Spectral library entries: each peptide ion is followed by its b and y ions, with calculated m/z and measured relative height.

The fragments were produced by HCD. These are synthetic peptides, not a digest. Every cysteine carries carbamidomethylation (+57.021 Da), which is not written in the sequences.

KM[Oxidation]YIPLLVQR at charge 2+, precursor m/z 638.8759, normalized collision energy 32
* 175.119   511 y_1
* 276.138   699 b_2
* 303.178   226 y_2
* 363.237   158 y_6++
* 402.246   267 y_3
* 419.779   38 y_7++
* 439.201   371 b_3
* 515.330   262 y_4
* 552.285   729 b_4
* 574.828   59 y_9++
* 628.414   215 y_5
* 649.338   23 b_5
* 725.467   9999 y_6
* 762.422   77 b_6
* 838.551   1177 y_7
* 875.506   81 b_7
* 974.574   53 b_8
* 1001.614   3098 y_8
* 1102.633   14 b_9
* 1148.650   700 y_9

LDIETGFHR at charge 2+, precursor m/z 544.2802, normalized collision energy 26
* 175.119   1361 y_1
* 229.118   4731 b_2
* 312.178   444 y_2
* 342.202   1817 b_3
* 373.683   824 y_6++
* 430.225   7787 y_7++
* 459.246   616 y_3
* 471.245   1031 b_4
* 487.738   2805 y_8++
* 516.268   4550 y_4
* 617.315   9286 y_5
* 746.358   9999 y_6
* 859.442   5117 y_7
* 913.441   987 b_8
* 974.469   3266 y_8

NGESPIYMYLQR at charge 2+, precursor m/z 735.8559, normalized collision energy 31
* 172.072   2658 b_2
* 175.119   929 y_1
* 301.114   3193 b_3
* 303.178   504 y_2
* 388.146   628 b_4
* 416.262   836 y_3
* 542.286   1144 y_8++
* 579.325   1803 y_4
* 585.802   272 y_9++
* 598.283   122 b_6
* 710.365   2905 y_5
* 761.346   97 b_7
* 873.429   6352 y_6
* 986.513   1769 y_7
* 1083.566   9999 y_8
* 1170.598   5302 y_9
* 1299.640   526 y_10
* 1356.662   186 y_11

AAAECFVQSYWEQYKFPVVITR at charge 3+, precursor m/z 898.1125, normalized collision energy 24
* 143.081   2114 b_2
* 175.119   207 y_1
* 214.119   2361 b_3
* 276.167   211 y_2
* 342.724   196 y_6++
* 343.161   1996 b_4
* 389.251   294 y_3
* 480.305   311 y_8++
* 488.319   315 y_4
* 503.192   1388 b_5
* 561.837   313 y_9++
* 587.388   92 y_5
* 625.866   521 y_10++
* 650.260   1478 b_6
* 684.440   2323 y_6
* 690.388   905 y_11++
* 749.329   1492 b_7
* 783.427   1976 y_12++
* 831.509   1294 y_7
* 864.959   2054 y_13++
* 877.387   726 b_8
* 908.475   7187 y_14++
* 959.604   541 y_8
* 972.504   9999 y_15++
* 1022.039   7792 y_16++
* 1095.573   6918 y_17++
* 1122.667   465 y_9
* 1127.483   144 b_10
* 1175.588   8183 y_18++
* 1240.109   2654 y_19++
* 1250.726   279 y_10
* 1275.628   1489 y_20++
* 1311.146   150 y_21++
* 1313.562   107 b_11
* 1379.768   267 y_11
* 1442.604   121 b_12
* 1565.848   211 y_12
* 1570.663   96 b_13

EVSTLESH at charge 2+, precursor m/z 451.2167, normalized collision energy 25
* 156.077   2220 y_1
* 229.118   1999 b_2
* 243.109   3918 y_2
* 293.645   871 y_5++
* 316.150   72 b_3
* 337.161   1771 y_6++
* 372.151   4455 y_3
* 485.235   6777 y_4
* 586.283   3191 y_5
* 673.315   9999 y_6
* 772.384   178 y_7